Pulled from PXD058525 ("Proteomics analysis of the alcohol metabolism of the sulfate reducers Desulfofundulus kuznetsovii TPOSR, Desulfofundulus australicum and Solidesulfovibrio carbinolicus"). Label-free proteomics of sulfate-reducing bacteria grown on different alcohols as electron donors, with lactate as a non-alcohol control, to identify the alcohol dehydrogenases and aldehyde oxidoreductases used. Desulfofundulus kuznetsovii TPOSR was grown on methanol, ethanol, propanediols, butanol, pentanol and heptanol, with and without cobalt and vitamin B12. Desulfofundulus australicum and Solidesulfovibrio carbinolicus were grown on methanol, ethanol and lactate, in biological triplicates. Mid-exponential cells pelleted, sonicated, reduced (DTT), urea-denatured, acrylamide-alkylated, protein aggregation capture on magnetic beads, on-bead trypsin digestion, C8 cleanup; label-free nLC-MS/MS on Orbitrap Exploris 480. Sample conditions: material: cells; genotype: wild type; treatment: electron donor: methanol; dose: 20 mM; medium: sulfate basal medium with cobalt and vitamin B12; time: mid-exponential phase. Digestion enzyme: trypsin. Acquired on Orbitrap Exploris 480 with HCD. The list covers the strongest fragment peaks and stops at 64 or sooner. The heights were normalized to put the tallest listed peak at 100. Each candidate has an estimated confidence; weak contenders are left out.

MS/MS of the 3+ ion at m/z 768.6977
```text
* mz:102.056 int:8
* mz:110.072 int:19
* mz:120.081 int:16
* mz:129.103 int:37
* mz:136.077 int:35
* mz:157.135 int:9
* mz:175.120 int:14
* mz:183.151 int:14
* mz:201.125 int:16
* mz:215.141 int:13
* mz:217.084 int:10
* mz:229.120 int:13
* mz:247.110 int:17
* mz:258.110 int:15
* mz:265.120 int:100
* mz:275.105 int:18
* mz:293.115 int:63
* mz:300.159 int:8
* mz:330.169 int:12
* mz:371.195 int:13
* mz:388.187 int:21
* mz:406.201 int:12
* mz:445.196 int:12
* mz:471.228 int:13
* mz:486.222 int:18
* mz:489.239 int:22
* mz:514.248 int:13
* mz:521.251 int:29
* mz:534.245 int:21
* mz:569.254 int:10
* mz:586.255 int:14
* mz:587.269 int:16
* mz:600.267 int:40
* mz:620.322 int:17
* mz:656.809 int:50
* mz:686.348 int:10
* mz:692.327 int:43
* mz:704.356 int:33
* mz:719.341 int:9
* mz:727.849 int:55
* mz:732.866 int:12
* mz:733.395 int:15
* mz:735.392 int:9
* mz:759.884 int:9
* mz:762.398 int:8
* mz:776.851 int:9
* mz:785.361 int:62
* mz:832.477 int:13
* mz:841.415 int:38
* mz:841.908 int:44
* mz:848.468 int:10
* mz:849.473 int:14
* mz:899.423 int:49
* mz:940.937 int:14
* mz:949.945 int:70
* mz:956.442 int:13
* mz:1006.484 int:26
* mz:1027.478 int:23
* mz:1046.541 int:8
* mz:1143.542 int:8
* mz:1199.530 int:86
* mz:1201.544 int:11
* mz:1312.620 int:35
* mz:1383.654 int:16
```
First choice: EYLTDLDAAIGDADHGINMNR
Confidence: 99%
Could also be: nothing close
PTMs: none
Monoisotopic mass: 2303.0488 Da
Mass error: +9.7 ppm
Intensity explained: 77%
Bond coverage: 15 of 20
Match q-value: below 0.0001
Neutral mass: 2303.071 Da
Residues the ladder does not order: E1-Y2, G11-D12, G16-I17, N18-N20
Peaks accounted for:
265.120 a2
1199.530 y11
949.945 y18++
293.115 b2
785.361 y15++
727.849 y14++
656.809 y12++
899.423 y17++
841.908 y16++
692.327 y13++
600.267 y11++
841.415 y7
136.077 imm. Y
1312.620 y12
704.356 y6
1006.484 y19++
1027.478 y9
489.239 b4-H2O
388.187 b3-H2O
534.245 y4
110.072 imm. H
275.105 b2-H2O
1383.654 y13
201.125 int. DL-CO
258.110 int. DAA
175.120 y1
940.937 y18-H2O++
215.141 int. LT
956.442 y8
229.120 int. DL
514.248 y9++
445.196 int. TDLD
406.201 b3
330.169 int. LTD
217.084 int. TD
776.851 y15-NH3++
719.341 y14-NH3++
300.159 int. LDA
102.056 a1
Further peaks fit a co-eluting peptide: ALADAGLKASDIDEVVLVGGMTR [z=3] - b4 371.195, y5 521.251, y6 620.322, y8 832.477